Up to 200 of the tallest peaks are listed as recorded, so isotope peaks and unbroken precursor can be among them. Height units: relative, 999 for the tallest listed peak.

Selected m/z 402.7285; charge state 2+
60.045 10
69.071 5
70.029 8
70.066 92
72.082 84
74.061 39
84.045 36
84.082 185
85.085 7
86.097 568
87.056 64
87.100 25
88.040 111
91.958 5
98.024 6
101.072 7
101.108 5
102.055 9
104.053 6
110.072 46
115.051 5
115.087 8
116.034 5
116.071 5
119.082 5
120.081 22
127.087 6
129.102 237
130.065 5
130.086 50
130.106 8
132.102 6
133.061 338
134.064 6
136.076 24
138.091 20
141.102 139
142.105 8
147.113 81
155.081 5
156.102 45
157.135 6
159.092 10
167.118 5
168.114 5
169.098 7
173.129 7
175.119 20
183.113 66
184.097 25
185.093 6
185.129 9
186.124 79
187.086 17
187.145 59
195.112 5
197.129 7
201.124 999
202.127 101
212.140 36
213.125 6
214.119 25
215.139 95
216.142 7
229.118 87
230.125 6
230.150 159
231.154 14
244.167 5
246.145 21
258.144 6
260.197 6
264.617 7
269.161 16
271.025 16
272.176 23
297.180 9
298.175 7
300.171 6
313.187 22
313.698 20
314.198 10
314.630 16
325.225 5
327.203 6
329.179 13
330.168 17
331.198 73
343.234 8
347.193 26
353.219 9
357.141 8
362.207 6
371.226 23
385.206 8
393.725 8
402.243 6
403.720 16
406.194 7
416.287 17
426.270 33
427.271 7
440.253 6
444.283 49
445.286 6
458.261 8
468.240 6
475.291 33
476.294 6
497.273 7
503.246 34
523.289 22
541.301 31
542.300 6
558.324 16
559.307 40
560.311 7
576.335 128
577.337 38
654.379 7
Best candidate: DLTKTLN
Assignment confidence: 95%
Chemical formula: C34H61N9O13; Calculated monoisotopic mass: 803.4389 Da; Precursor mass error: +4.4 ppm; Bond coverage: 5 of 6; Protein match: Keratin, type I cytoskeletal 9 (KRT9, P35527); Location: 318-324; Specificity: one end was not made by the enzyme; Order taken from the database: D1-L2
Assigned peaks: 133.06: y1 +N; 246.15: y2 +L; 347.19: y3 +T; 475.29: y4 +K; 576.34: y5 +T; 229.12: b2 +DL; 330.17: b3 +T; 458.26: b4 +K; 559.31: b5 +T; 115.05: y1-H2O; 116.03: y1-NH3; 329.18: y3-H2O; 558.32: y5-H2O; 440.25: b4-H2O; 541.30: b5-H2O; 654.38: b6-H2O; 88.04: a1; 201.12: a2; 393.73: parent-H2O++; 187.15: internal-LT-CO; 197.13: internal-LT-H2O; 212.14: internal-TK-H2O; 215.14: internal-LT; 230.15: internal-TK; 313.19: internal-TKT-H2O; 325.23: internal-LTK-H2O; 331.20: internal-TKT; 343.23: internal-LTK; 444.28: internal-LTKT; 74.06: immonium T; 84.08: immonium K-NH3; 86.10: immonium L/I; 87.06: immonium N; 101.11: immonium K; 85.09: immonium K-NH3 M+1; 87.10: immonium L/I M+1; 134.06: y1 M+1; 202.13: a2 M+1; 216.14: internal-LT M+1; 231.15: internal-TK M+1; 445.29: internal-LTKT M+1; 476.29: y4 M+1; 542.30: b5-H2O M+1; 560.31: b5 M+1; 577.34: y5 M+1

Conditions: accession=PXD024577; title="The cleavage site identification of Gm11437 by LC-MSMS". The biological source of the sample is Mus musculus. Digestion enzyme: trypsin. Spectra were acquired on Q Exactive.